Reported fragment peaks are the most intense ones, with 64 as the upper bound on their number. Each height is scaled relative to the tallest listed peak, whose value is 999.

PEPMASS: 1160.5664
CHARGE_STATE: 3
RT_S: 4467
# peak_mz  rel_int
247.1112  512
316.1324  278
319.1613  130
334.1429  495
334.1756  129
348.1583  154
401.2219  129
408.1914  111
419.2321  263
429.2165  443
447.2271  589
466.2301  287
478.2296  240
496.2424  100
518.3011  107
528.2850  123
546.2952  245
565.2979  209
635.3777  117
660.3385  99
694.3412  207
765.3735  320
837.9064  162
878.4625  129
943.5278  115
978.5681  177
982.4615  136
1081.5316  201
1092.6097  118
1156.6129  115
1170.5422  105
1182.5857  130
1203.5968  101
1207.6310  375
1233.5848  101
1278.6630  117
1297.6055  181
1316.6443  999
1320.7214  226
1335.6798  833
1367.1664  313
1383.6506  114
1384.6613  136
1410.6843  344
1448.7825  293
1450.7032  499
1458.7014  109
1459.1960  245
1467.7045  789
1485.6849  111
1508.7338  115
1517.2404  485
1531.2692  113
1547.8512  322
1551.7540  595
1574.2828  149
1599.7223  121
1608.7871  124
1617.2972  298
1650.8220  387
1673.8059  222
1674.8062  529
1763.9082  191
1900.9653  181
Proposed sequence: VM(ox)SLVNSTPEFTEQHLVTN(deam)GASELLAEVFGDK (99%)
Elemental formula: C152H239N37O54S
Theoretical neutral mass: 3478.6814 Da
Backbone bonds with an ion: 22 of 31
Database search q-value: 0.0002
Neutral mass: 3478.677 Da
Order taken from the database: V1-M2, P9-E10, F11-Q14, S22-L24, G30-K32
Matched peaks: [(319.16, "y3"), (466.23, "y4"), (565.30, "y5"), (694.34, "y6"), (765.37, "y7"), (878.46, "y8"), (1207.63, "y11"), (1278.66, "y12"), (1335.68, "y13"), (1450.70, "y14"), (1551.75, "y15"), (1650.82, "y16"), (1763.91, "y17"), (1900.97, "y18"), (1203.60, "y22 2+"), (1316.64, "y24 2+"), (1367.17, "y25 2+"), (1410.68, "y26 2+"), (1467.70, "y27 2+"), (1517.24, "y28 2+"), (1617.30, "y30 2+"), (247.11, "b2"), (334.14, "b3"), (447.23, "b4"), (546.30, "b5"), (660.34, "b6"), (1458.70, "y27-H2O 2+"), (1459.20, "y27-NH3 2+"), (1508.73, "y28-NH3 2+"), (1608.79, "y30-NH3 2+"), (316.13, "b3-H2O"), (429.22, "b4-H2O"), (528.29, "b5-H2O"), (419.23, "a4"), (518.30, "a5"), (348.16, "int(M(ox)SL)")]

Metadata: Origin (species): Cupriavidus necator H16. Sample conditions: strain: H16 (DSM 428); genome: GCA_000009285.2; material: whole cells; setting: chemostat steady state; medium: minimal medium, ammonium limitation (fructose carbon source); dilution rate: 0.25 per hour. The enzyme used for digestion was trypsin. Spectra from Q Exactive HF, fragmentation method HCD.